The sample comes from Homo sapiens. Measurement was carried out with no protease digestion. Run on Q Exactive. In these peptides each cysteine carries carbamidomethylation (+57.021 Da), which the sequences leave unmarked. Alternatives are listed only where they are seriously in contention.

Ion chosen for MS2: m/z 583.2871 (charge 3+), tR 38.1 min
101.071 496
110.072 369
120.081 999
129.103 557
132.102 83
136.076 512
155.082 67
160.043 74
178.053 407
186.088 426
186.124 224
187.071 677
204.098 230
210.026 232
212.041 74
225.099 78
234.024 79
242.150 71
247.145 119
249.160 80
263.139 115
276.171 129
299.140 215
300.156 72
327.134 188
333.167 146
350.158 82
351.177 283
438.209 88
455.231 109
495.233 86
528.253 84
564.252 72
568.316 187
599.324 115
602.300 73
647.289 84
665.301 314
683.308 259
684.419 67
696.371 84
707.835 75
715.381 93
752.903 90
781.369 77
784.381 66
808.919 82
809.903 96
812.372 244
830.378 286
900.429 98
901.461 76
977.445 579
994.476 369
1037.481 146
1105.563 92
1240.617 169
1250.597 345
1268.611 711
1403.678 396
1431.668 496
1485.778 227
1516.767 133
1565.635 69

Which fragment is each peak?
y2 +QG 204.098 | b3 +NVH 351.177 | b4 +S 438.209 | b5 +G 495.233 | b7 +ST 683.308 | b8 +F 830.378 | b9 +F 977.445 | b11 +KY 1268.611 | b12 +Y 1431.668 | y2-H2O 186.088 | y2-NH3 187.071 | y3-NH3 300.156 | b3-H2O 333.167 | b6-H2O 564.252 | b7-H2O 665.301 | b8-H2O 812.372 | b11-H2O 1250.597 | b12-NH3++ 707.835 | a2 186.124 | a11 1240.617 | a12 1403.678 | int(HS) 225.099 | int(LQ) 242.150 | int(FK) 276.171 | int(YY-CO) 299.140 | int(YY) 327.134 | int(KYY) 455.231 | int(KYYL) 568.316 | int(FKYY) 602.300 | imm(Q) 101.071 | imm(H) 110.072 | imm(F) 120.081 | imm(Y) 136.076

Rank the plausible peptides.
1) NVHSGSTFFKYYLQG (confidence 99%)

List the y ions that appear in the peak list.
y2.

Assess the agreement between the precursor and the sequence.
That is an error of +1.7 ppm, since the calculated m/z is 583.2861.